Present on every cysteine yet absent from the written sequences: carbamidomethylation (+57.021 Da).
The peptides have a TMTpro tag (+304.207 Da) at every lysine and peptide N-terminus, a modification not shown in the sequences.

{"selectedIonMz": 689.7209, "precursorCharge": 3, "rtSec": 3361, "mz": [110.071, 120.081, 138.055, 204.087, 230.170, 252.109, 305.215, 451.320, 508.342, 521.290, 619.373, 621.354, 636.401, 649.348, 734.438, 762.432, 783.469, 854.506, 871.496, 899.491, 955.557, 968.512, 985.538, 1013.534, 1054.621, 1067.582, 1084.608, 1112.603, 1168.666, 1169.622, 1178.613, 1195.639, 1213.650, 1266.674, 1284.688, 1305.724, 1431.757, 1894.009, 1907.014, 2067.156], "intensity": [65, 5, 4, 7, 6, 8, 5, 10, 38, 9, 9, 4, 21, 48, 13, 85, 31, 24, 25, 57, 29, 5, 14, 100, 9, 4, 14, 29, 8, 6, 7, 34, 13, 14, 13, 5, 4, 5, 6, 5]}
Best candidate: SEQLHNVTAFQGK (confidence 99%)
PTMs: only the fixed ones | Elemental formula: C79[13C]14H149N21[15N]4O27 | Theoretical neutral mass: 2066.1406 Da | Intensity explained: 94% | Backbone bonds with an ion: 11 of 12
Ions assigned: 1013.534 = b6 | 762.432 = b4 | 110.071 = imm H | 899.491 = b5 | 649.348 = b3 | 508.342 = y2 | 1195.639 = b8-H2O | 783.469 = y4 | 955.557 = y6 | 1112.603 = b7 | 871.496 = a5 | 854.506 = y5 | 636.401 = y3 | 1084.608 = a7 | 1266.674 = b9-H2O | 985.538 = a6 | 1284.688 = b9 | 1213.650 = b8 | 734.438 = a4 | 451.320 = y1 | 1054.621 = y7 | 619.373 = y3-NH3 | 521.290 = b2 | 252.109 = int. HN | 1168.666 = y8 | 1305.724 = y9 | 305.215 = whole tag | 2067.156 = prec | 120.081 = imm F | 621.354 = a3 | 1431.757 = b10

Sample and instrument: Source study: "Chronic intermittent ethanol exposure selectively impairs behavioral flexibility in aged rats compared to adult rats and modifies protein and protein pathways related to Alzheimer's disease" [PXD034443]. Source species: Rattus norvegicus. Conditions of this sample: material: hippocampus; time: young adult (8 weeks old at start); tmt mix: ethanol gavage and water gavage rats; fraction: 5. Proteolysis: trypsin. MS instrument: Q Exactive HF.